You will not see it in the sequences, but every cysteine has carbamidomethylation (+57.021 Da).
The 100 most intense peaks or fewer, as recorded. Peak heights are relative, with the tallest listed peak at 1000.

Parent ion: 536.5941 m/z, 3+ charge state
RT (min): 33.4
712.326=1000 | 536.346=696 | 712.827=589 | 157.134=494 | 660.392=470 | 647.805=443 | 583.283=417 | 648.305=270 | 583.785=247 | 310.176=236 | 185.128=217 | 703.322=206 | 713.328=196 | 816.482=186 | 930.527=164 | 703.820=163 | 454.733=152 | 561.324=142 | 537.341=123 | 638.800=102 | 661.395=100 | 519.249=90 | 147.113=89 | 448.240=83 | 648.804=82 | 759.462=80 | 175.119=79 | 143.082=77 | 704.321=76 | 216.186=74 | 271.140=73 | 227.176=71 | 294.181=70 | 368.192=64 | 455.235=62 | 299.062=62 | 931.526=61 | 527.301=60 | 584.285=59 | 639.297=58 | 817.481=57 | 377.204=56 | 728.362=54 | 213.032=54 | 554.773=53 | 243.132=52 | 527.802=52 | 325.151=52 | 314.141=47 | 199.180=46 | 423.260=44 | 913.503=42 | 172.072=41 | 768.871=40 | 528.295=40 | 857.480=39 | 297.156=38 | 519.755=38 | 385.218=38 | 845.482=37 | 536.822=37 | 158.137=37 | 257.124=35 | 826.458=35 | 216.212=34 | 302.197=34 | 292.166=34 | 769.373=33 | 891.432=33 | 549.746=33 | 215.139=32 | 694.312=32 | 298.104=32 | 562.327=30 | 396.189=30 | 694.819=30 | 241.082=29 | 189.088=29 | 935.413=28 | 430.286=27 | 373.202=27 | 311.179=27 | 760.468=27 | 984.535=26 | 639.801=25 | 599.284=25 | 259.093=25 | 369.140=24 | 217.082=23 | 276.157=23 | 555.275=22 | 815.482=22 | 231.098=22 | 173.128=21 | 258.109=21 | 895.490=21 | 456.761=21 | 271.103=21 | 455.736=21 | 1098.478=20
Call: ALEEGAEYGEEVRR
Probability: 99%
Competing matches: none
Theoretical neutral mass: 1606.7587 Da; Matched intensity: 56%; Bonds covered: 10 of 13; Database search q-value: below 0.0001; Protein's organism: Bos taurus
Peak labels:
ion	m/z
y1	175.119
y3	430.286
y6²⁺	373.202
y7²⁺	454.733
y8²⁺	519.249
y9²⁺	554.773
y10²⁺	583.283
y11²⁺	647.805
y12²⁺	712.326
y13²⁺	768.871
b2	185.128
y6-NH3	728.362
y7-NH3	891.432
y11-H2O²⁺	638.800
y12-H2O²⁺	703.322
a2	157.134
internal LE-CO	215.139
internal EE-CO	231.098
internal EE-H2O	241.082
internal LE	243.132
internal EGA	258.109
internal EE	259.093
internal EVR	385.218
a2 isotope	158.137
y7²⁺ isotope	455.235
y7²⁺ 2nd isotope	455.736
y8²⁺ isotope	519.755
y9²⁺ isotope	555.275
y10²⁺ isotope	583.785
y10²⁺ 2nd isotope	584.285
y11-H2O²⁺ isotope	639.297
y11-H2O²⁺ 2nd isotope	639.801
y11²⁺ isotope	648.305
y11²⁺ 2nd isotope	648.804
y12-H2O²⁺ isotope	703.820
y12-H2O²⁺ 2nd isotope	704.321
y12²⁺ isotope	712.827
y12²⁺ 2nd isotope	713.328
y13²⁺ isotope	769.373
Further peaks fit a co-eluting peptide: AANGVVLATEK [z=2] - b2 143.082, y1 147.113, b3 257.124, y2 276.157, y3 377.204, y4 448.240, y5 561.324, y6 660.392, y7 759.462, y8 816.482, y9 930.527

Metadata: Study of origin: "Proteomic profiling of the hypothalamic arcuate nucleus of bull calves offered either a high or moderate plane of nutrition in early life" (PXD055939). Taxonomy: Bos taurus. Sample conditions: material: hypothalamic arcuate nucleus. Digestion was done with trypsin. Instrument: Q Exactive HF, HCD.